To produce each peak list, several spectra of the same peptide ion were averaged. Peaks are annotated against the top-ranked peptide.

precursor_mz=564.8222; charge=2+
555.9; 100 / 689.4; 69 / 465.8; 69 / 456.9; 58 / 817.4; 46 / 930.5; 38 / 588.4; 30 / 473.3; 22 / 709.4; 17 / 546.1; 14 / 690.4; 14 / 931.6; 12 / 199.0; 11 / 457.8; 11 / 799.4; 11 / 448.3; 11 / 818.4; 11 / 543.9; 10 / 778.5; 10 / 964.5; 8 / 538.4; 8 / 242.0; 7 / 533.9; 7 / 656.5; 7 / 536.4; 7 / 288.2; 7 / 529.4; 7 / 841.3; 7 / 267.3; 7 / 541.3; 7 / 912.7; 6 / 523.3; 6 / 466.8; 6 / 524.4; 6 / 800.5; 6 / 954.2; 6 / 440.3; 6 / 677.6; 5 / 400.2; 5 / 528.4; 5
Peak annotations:
288.2  y2 +IR
473.3  y4 +GQ
588.4  y5 +D
689.4  y6 +T
817.4  y7 +Q
930.5  y8 +I
465.8  y8^2
199.0  b2 +VV
440.3  b4 +IQ
541.3  b5 +T
656.5  b6 +D
799.4  y7-H2O
400.2  y7-H2O^2
456.9  y8-H2O^2
523.3  b5-H2O
555.9  precursor-H2O^2
690.4  y6 M+1
818.4  y7 M+1
931.6  y8 M+1
Peptide: VVIQTDGQIR 0.99
PTMs: none
Elemental formula: C48H85N15O16
Theoretical neutral mass: 1127.6299 Da
Matched intensity: 76%
Organism: Schizosaccharomyces pombe
Residues the ladder does not order: G7-Q8, I9-R10

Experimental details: The sample was prepared from Schizosaccharomyces pombe. Fragmentation mode: CID. Fragment m/z values are accurate only to about 0.5.